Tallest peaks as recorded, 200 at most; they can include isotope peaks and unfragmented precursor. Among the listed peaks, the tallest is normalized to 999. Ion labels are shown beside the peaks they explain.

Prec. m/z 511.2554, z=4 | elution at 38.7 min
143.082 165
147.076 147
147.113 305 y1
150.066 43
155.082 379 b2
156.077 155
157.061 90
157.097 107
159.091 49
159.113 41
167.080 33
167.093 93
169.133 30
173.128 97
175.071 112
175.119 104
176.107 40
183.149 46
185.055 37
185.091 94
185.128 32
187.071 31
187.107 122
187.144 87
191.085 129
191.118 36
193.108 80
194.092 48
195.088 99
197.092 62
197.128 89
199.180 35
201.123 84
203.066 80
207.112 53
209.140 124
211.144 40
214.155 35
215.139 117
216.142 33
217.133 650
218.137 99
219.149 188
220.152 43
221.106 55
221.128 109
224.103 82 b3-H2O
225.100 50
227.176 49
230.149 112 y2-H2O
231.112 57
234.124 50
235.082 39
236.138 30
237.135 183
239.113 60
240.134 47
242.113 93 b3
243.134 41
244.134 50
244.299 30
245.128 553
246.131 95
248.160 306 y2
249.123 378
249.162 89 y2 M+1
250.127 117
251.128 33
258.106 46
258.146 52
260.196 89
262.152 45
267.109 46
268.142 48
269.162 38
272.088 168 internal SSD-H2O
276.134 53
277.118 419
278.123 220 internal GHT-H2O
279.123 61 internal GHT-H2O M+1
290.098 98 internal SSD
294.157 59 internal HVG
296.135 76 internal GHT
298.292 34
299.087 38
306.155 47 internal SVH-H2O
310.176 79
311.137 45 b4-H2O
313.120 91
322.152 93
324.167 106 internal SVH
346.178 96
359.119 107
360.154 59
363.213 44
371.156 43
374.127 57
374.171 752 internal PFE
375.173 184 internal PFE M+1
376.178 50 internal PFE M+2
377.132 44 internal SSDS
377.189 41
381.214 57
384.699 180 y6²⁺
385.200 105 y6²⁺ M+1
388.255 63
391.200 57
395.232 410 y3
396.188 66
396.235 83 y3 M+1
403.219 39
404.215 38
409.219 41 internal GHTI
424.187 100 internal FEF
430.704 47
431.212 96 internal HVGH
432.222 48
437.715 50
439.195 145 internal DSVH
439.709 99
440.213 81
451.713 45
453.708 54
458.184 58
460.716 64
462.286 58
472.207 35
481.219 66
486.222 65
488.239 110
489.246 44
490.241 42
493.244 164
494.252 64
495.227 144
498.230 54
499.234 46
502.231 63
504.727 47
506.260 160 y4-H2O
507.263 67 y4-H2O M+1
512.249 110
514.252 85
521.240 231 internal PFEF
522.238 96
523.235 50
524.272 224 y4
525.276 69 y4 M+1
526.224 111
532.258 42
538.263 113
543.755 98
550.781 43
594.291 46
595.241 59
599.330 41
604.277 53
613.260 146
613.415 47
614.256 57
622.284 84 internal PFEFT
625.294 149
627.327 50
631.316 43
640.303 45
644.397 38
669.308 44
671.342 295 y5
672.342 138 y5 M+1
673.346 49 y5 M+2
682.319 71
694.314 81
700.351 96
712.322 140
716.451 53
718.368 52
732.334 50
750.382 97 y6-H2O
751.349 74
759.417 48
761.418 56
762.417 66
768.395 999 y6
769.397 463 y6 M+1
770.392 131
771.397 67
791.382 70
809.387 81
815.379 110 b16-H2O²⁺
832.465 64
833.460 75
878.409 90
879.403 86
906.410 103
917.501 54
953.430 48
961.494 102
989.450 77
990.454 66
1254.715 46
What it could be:
- GPSSDSVHVGHTIPFEFTK, probability 90%
PTMs: none | Monoisotopic mass: 2040.9905 Da | Mass error: +1.0 ppm | Bonds covered: 8 of 18 | Organism: Madurella mycetomatis | Neutral mass: 2040.992 Da | Order not fixed by the main ion series: G1-P2, S4-I13

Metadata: The analysed material came from Madurella mycetomatis. Sample details: strain: MM55; material: mycelia; treatment: iron limitation; time: 7 days; medium: iron-deplete yeast nitrogen base with glucose and glutamine, pH 6.5; extract: SDS lysate, FASP tryptic digest. The peptides come from proteins digested with trypsin. Instrument: Q Exactive, HCD.